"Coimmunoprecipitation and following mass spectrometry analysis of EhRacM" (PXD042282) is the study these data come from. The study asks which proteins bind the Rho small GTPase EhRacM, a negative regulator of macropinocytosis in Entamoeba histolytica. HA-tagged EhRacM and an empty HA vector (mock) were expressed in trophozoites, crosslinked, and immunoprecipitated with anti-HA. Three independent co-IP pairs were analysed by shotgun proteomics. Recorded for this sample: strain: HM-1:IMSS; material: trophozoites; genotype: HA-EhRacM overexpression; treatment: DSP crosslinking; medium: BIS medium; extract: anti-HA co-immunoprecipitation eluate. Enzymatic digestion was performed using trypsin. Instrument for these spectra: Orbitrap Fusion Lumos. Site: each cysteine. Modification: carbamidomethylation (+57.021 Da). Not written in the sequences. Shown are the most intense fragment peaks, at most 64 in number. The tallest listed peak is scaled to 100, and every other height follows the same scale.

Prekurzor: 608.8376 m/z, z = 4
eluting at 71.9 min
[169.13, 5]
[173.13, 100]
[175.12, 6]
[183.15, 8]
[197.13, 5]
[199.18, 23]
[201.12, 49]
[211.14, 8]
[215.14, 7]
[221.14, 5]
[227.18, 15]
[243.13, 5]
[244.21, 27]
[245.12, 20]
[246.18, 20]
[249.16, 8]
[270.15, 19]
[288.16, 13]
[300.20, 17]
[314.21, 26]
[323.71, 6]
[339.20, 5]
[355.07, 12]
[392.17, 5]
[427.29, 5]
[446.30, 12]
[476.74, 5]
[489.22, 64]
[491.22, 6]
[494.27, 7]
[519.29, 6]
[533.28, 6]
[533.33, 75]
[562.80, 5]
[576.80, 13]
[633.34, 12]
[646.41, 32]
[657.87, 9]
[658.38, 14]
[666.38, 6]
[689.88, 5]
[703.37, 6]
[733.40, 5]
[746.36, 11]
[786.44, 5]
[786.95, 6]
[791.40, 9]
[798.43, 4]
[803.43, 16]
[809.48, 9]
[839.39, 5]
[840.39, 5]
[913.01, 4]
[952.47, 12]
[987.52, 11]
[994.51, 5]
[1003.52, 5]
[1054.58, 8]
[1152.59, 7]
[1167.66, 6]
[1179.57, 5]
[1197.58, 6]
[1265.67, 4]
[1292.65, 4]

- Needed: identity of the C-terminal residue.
  K = lysine.

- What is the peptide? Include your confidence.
  * SILLEEDKSHILSGTYISSIVK 99%

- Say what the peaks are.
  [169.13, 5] [?]
[173.13, 100] [a(2)]
[175.12, 6] [?]
[183.15, 8] [?]
[197.13, 5] [?]
[199.18, 23] [int IL-CO]
[201.12, 49] [b(2)]
[211.14, 8] [?]
[215.14, 7] [y(4)-NH3(2+)]
[221.14, 5] [?]
[227.18, 15] [int IL]
[243.13, 5] [int LE]
[244.21, 27] [?]
[245.12, 20] [?]
[246.18, 20] [y(2)]
[249.16, 8] [?]
[270.15, 19] [int ISS-H2O]
[288.16, 13] [int ISS]
[300.20, 17] [?]
[314.21, 26] [b(3)]
[323.71, 6] [y(6)(2+)]
[339.20, 5] [?]
[355.07, 12] [?]
[392.17, 5] [?]
[427.29, 5] [b(4)]
[446.30, 12] [y(4)]
[476.74, 5] [?]
[489.22, 64] [?]
[491.22, 6] [?]
[494.27, 7] [?]
[519.29, 6] [?]
[533.28, 6] [?]
[533.33, 75] [y(5)]
[562.80, 5] [?]
[576.80, 13] [b(10)(2+)]
[633.34, 12] [b(11)(2+)]
[646.41, 32] [y(6)]
[657.87, 9] [?]
[658.38, 14] [?]
[666.38, 6] [?]
[689.88, 5] [b(12)(2+)]
[703.37, 6] [?]
[733.40, 5] [b(13)(2+)]
[746.36, 11] [?]
[786.44, 5] [?]
[786.95, 6] [?]
[791.40, 9] [?]
[798.43, 4] [?]
[803.43, 16] [b(15)-H2O(2+)]
[809.48, 9] [y(7)]
[839.39, 5] [?]
[840.39, 5] [?]
[913.01, 4] [?]
[952.47, 12] [?]
[987.52, 11] [?]
[994.51, 5] [y(18)-H2O(2+)]
[1003.52, 5] [y(18)(2+)]
[1054.58, 8] [y(10)]
[1152.59, 7] [b(10)]
[1167.66, 6] [y(11)]
[1179.57, 5] [?]
[1197.58, 6] [?]
[1265.67, 4] [b(11)]
[1292.65, 4] [?]

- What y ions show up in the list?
  y2, y4, y5, y6, y7, y10, y11 and y18.

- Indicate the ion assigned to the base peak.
  m/z 173.13 is labelled a(2), which refers to the first 2 residues (SI), charge 1+, minus CO.